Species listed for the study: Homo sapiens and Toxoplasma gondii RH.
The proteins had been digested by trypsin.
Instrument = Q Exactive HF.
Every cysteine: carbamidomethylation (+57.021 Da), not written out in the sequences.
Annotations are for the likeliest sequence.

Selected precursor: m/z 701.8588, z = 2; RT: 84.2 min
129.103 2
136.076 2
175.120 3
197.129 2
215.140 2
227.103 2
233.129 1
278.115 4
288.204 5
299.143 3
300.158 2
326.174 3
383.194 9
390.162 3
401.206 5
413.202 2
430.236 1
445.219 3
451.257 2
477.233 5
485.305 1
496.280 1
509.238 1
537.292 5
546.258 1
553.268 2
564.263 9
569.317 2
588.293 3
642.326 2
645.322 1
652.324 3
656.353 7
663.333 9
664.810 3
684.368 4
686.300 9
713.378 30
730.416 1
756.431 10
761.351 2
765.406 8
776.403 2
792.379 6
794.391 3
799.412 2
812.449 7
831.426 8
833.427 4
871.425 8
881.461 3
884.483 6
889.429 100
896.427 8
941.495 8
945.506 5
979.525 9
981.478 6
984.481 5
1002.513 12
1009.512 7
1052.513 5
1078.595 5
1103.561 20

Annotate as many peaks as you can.
* 477.23 = y5
* 564.26 = y6
* 663.33 = y7
* 792.38 = y8
* 889.43 = y9
* 445.22 = y9++
* 1002.51 = y10
* 1103.56 = y11
* 300.16 = b3
* 401.21 = b4
* 129.10 = y1-H2O
* 546.26 = y6-H2O
* 645.32 = y7-H2O
* 871.43 = y9-H2O
* 383.19 = b4-H2O
* 496.28 = b5-H2O
* 197.13 = internal IT-H2O
* 215.14 = internal IT
* 227.10 = internal PE
* 326.17 = internal PEV
* 413.20 = internal PEVS

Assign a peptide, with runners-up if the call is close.
GEITLPEVSSADGK (confidence 0.99)

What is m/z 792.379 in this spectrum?
mz=792.379; ion=y8; description=the last 8 residues (EVSSADGK), charge 1+

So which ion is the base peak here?
The peak at m/z 889.429 is y9: the last 9 residues (PEVSSADGK), charge 1+.

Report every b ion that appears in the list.
b3 and b4.